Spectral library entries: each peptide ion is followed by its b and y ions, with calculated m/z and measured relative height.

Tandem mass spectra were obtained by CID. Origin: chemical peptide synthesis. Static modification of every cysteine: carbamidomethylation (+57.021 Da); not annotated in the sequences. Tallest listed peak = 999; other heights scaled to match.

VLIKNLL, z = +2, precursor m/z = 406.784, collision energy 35
<pre>
moz:132.102 | i:40 | ion:y1+
moz:213.160 | i:380 | ion:b2+
moz:300.708 | i:10 | ion:y5++
moz:326.244 | i:50 | ion:b3+
moz:341.237 | i:30 | ion:b6++
moz:357.250 | i:20 | ion:y6++
moz:487.324 | i:100 | ion:y4+
moz:600.408 | i:999 | ion:y5+
moz:681.466 | i:170 | ion:b6+
moz:713.492 | i:50 | ion:y6+
</pre>

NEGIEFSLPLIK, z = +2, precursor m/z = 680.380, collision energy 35
<pre>
moz:244.093 | i:190 | ion:b2+
moz:260.197 | i:10 | ion:y2+
moz:301.114 | i:290 | ion:b3+
moz:373.281 | i:10 | ion:y3+
moz:414.198 | i:240 | ion:b4+
moz:470.334 | i:639 | ion:y4+
moz:543.241 | i:160 | ion:b5+
moz:583.418 | i:190 | ion:y5+
moz:623.358 | i:20 | ion:y11++
moz:670.450 | i:320 | ion:y6+
moz:690.309 | i:30 | ion:b6+
moz:777.341 | i:60 | ion:b7+
moz:817.518 | i:430 | ion:y7+
moz:890.425 | i:170 | ion:b8+
moz:946.561 | i:999 | ion:y8+
moz:987.478 | i:10 | ion:b9+
moz:1059.645 | i:70 | ion:y9+
moz:1100.562 | i:20 | ion:b10+
moz:1116.666 | i:300 | ion:y10+
moz:1213.646 | i:120 | ion:b11+
</pre>

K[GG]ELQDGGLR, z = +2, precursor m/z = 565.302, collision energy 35
<pre>
moz:175.119 | i:80 | ion:y1+
moz:288.203 | i:40 | ion:y2+
moz:345.224 | i:40 | ion:y3+
moz:372.188 | i:280 | ion:b2+
moz:402.246 | i:589 | ion:y4+
moz:421.704 | i:20 | ion:b7++
moz:478.246 | i:20 | ion:b8++
moz:485.272 | i:350 | ion:b3+
moz:517.273 | i:390 | ion:y5+
moz:613.330 | i:110 | ion:b4+
moz:645.331 | i:360 | ion:y6+
moz:728.357 | i:290 | ion:b5+
moz:758.416 | i:999 | ion:y7+
moz:785.379 | i:30 | ion:b6+
moz:842.400 | i:20 | ion:b7+
moz:887.458 | i:110 | ion:y8+
moz:955.484 | i:120 | ion:b8+
</pre>

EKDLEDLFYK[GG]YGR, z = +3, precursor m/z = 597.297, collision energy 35
<pre>
moz:175.119 | i:40 | ion:y1+
moz:232.140 | i:190 | ion:y2+
moz:258.145 | i:20 | ion:b2+
moz:319.174 | i:180 | ion:y4++
moz:373.172 | i:20 | ion:b3+
moz:395.204 | i:999 | ion:y3+
moz:400.706 | i:829 | ion:y5++
moz:422.208 | i:20 | ion:b7++
moz:474.240 | i:619 | ion:y6++
moz:486.256 | i:90 | ion:b4+
moz:495.743 | i:70 | ion:b8++
moz:530.782 | i:519 | ion:y7++
moz:577.274 | i:70 | ion:b9++
moz:588.296 | i:380 | ion:y8++
moz:615.298 | i:60 | ion:b5+
moz:637.342 | i:729 | ion:y4+
moz:652.817 | i:70 | ion:y9++
moz:698.343 | i:180 | ion:b10++
moz:709.359 | i:80 | ion:y10++
moz:730.325 | i:170 | ion:b6+
moz:766.873 | i:480 | ion:y11++
moz:779.875 | i:90 | ion:b11++
moz:800.405 | i:889 | ion:y5+
moz:808.386 | i:100 | ion:b12++
moz:830.920 | i:40 | ion:y12++
moz:843.409 | i:200 | ion:b7+
moz:947.473 | i:170 | ion:y6+
moz:990.478 | i:160 | ion:b8+
moz:1060.557 | i:10 | ion:y7+
moz:1153.541 | i:50 | ion:b9+
</pre>

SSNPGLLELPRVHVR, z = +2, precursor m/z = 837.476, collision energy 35
<pre>
moz:274.187 | i:20 | ion:y2+
moz:386.167 | i:10 | ion:b4+
moz:411.246 | i:140 | ion:y3+
moz:438.780 | i:280 | ion:y7++
moz:443.188 | i:30 | ion:b5+
moz:503.301 | i:40 | ion:y8++
moz:510.315 | i:300 | ion:y4+
moz:556.273 | i:60 | ion:b6+
moz:559.843 | i:70 | ion:y9++
moz:582.822 | i:20 | ion:b11++
moz:616.385 | i:90 | ion:y10++
moz:632.356 | i:10 | ion:b12++
moz:644.896 | i:30 | ion:y11++
moz:666.416 | i:40 | ion:y5+
moz:669.357 | i:90 | ion:b7+
moz:693.422 | i:999 | ion:y12++
moz:700.886 | i:60 | ion:b13++
moz:750.444 | i:250 | ion:y13++
moz:763.469 | i:310 | ion:y6+
moz:793.960 | i:90 | ion:y14++
moz:798.399 | i:210 | ion:b8+
moz:876.553 | i:490 | ion:y7+
moz:911.483 | i:60 | ion:b9+
moz:1005.595 | i:90 | ion:y8+
moz:1008.536 | i:10 | ion:b10+
moz:1118.679 | i:80 | ion:y9+
moz:1164.637 | i:100 | ion:b11+
moz:1231.763 | i:20 | ion:y10+
moz:1263.706 | i:90 | ion:b12+
moz:1385.838 | i:30 | ion:y12+
moz:1400.765 | i:110 | ion:b13+
moz:1499.880 | i:390 | ion:y13+
</pre>

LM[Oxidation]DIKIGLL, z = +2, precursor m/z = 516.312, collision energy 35
<pre>
moz:245.186 | i:162 | ion:y2+
moz:261.127 | i:220 | ion:b2+
moz:302.207 | i:15 | ion:y3+
moz:328.739 | i:264 | ion:y6++
moz:376.154 | i:44 | ion:b3+
moz:386.252 | i:29 | ion:y7++
moz:394.223 | i:147 | ion:b7++
moz:415.292 | i:118 | ion:y4+
moz:450.765 | i:999 | ion:b8++
moz:459.770 | i:470 | ion:y8++
moz:489.238 | i:309 | ion:b4+
moz:543.386 | i:44 | ion:y5+
moz:617.333 | i:29 | ion:b5+
moz:656.471 | i:59 | ion:y6+
moz:730.417 | i:29 | ion:b6+
moz:771.497 | i:353 | ion:y7+
moz:787.438 | i:397 | ion:b7+
moz:900.522 | i:558 | ion:b8+
moz:918.533 | i:59 | ion:y8+
</pre>

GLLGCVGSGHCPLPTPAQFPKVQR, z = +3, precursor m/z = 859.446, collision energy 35
<pre>
moz:284.197 | i:20 | ion:b3+
moz:303.178 | i:30 | ion:y2+
moz:314.200 | i:20 | ion:y5++
moz:341.218 | i:40 | ion:b4+
moz:387.735 | i:80 | ion:y6++
moz:402.246 | i:70 | ion:y3+
moz:451.764 | i:50 | ion:y7++
moz:487.283 | i:90 | ion:y8++
moz:501.249 | i:50 | ion:b5+
moz:530.341 | i:60 | ion:y4+
moz:535.809 | i:819 | ion:y9++
moz:549.745 | i:70 | ion:b11++
moz:586.333 | i:90 | ion:y10++
moz:598.271 | i:90 | ion:b12++
moz:600.317 | i:140 | ion:b6+
moz:627.394 | i:509 | ion:y5+
moz:634.859 | i:709 | ion:y11++
moz:654.813 | i:120 | ion:b13++
moz:657.339 | i:50 | ion:b7+
moz:691.401 | i:130 | ion:y12++
moz:703.339 | i:120 | ion:b14++
moz:739.928 | i:240 | ion:y13++
moz:744.371 | i:190 | ion:b8+
moz:753.863 | i:160 | ion:b15++
moz:774.462 | i:370 | ion:y6+
moz:801.392 | i:200 | ion:b9+
moz:802.390 | i:949 | ion:b16++
moz:819.943 | i:250 | ion:y14++
moz:837.908 | i:569 | ion:b17++
moz:888.472 | i:170 | ion:y15++
moz:901.937 | i:90 | ion:b18++
moz:902.521 | i:200 | ion:y7+
moz:916.983 | i:140 | ion:y16++
moz:938.451 | i:170 | ion:b10+
moz:960.499 | i:320 | ion:y17++
moz:973.558 | i:130 | ion:y8+
moz:975.472 | i:160 | ion:b19++
moz:989.010 | i:649 | ion:y18++
moz:1023.998 | i:100 | ion:b20++
moz:1038.544 | i:679 | ion:y19++
moz:1070.611 | i:759 | ion:y9+
moz:1098.482 | i:250 | ion:b11+
moz:1118.559 | i:170 | ion:y20++
moz:1137.580 | i:150 | ion:b22++
moz:1147.070 | i:999 | ion:y21++
moz:1171.658 | i:150 | ion:y10+
moz:1195.535 | i:70 | ion:b12+
moz:1201.609 | i:90 | ion:b23++
moz:1203.612 | i:270 | ion:y22++
moz:1268.711 | i:539 | ion:y11+
moz:1308.619 | i:589 | ion:b13+
moz:1381.795 | i:20 | ion:y12+
moz:1405.672 | i:10 | ion:b14+
moz:1478.848 | i:50 | ion:y13+
moz:1506.719 | i:150 | ion:b15+
moz:1674.809 | i:20 | ion:b17+
moz:1802.868 | i:20 | ion:b18+
</pre>